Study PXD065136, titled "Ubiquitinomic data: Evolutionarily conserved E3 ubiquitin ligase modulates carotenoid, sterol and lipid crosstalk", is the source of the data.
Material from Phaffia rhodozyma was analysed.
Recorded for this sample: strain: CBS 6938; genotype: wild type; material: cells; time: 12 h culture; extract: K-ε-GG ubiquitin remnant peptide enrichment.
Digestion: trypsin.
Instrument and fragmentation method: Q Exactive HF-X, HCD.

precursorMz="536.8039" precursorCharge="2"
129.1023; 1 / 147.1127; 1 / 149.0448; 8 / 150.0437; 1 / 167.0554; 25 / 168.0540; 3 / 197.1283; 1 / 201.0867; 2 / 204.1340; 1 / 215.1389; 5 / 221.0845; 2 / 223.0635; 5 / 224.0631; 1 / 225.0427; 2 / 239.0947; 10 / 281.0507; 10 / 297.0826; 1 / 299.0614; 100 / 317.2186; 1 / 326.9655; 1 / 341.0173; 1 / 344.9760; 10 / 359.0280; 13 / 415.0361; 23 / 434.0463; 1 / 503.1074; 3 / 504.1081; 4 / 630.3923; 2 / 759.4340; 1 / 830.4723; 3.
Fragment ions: y1 147.11 | y2 204.13 | y3 317.22 | y5 630.39 | y6 759.43 | y7 830.47 | y1-H2O 129.10 | a2 215.14
Best candidate: EIAEAK(gg)LGK (very likely)
Mods: a diglycine remnant of ubiquitin on K6
Elemental formula: C46H81N13O16
Theoretical neutral mass: 1071.5924 Da
Precursor mass error: +0.8 ppm
Explained intensity: 6%
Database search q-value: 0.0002
Protein match: non-chaperonin molecular chaperone ATPase (A0A0F7ST05)
Protein positions: 133-141
Measured neutral mass: 1071.593 Da
Order not fixed by the main ion series: E1-I2, A5-K6